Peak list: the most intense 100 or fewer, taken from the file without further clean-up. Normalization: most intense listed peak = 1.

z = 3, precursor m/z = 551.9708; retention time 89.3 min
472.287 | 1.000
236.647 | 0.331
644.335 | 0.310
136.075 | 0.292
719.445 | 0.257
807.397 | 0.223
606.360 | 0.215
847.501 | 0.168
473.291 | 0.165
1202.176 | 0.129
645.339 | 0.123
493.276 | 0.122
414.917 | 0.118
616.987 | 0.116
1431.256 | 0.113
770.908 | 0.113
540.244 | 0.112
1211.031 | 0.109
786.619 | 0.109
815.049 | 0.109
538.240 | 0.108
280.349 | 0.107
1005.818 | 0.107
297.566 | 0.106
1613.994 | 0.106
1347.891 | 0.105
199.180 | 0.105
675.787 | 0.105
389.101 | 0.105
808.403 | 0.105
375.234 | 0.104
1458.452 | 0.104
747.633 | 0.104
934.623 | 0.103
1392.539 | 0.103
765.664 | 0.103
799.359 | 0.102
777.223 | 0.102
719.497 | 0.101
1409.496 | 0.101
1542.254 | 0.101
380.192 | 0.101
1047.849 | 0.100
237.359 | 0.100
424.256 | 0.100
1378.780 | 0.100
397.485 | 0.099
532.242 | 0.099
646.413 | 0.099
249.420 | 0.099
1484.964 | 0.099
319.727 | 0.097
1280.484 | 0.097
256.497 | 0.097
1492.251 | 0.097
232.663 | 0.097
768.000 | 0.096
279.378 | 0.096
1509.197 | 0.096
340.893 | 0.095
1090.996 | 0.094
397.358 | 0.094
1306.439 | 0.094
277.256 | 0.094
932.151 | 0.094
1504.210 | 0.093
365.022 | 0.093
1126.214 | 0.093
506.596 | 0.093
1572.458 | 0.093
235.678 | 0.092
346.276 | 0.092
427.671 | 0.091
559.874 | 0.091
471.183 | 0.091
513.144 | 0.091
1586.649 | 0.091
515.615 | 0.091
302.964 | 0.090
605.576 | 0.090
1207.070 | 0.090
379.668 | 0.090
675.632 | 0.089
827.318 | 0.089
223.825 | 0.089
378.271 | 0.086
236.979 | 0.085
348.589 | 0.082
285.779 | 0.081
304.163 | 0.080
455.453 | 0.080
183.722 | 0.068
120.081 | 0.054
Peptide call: LLEHLLQYGDPTVR
Confidence: near certain, 99%
Molecular formula: C75H120N20O22; Matched intensity: 34%; Backbone bonds with an ion: 8 of 13; Protein: 26S proteasome non-ATPase regulatory subunit 2 homolog (CHLRE_16g676197v5, A0A2K3CVU3); Position in protein: 661-674; Measured neutral mass: 1652.891 Da; Order not fixed by the main ion series: L2-H4, G9-D10, T12-R14
Interpreted peaks: 375.23 (y3); 472.29 (y4); 236.65 (y4++); 644.34 (y6); 807.40 (y7); 770.91 (y13++); 493.28 (b4); 606.36 (b5); 719.45 (b6); 847.50 (b7); 424.26 (b7++); 199.18 (a2); 380.19 (LEH internal); 136.08 (imm(Y)); 473.29 (y4 M+1); 645.34 (y6 M+1); 808.40 (y7 M+1)

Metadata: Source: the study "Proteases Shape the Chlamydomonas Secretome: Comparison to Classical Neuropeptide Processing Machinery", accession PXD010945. Organism: Chlamydomonas reinhardtii. Sample details: material: soluble secretome of mating gametes; extract: SDS-PAGE gel slice, tryptic digest. The sample was digested using trypsin. The instrument in this experiment was Orbitrap Fusion.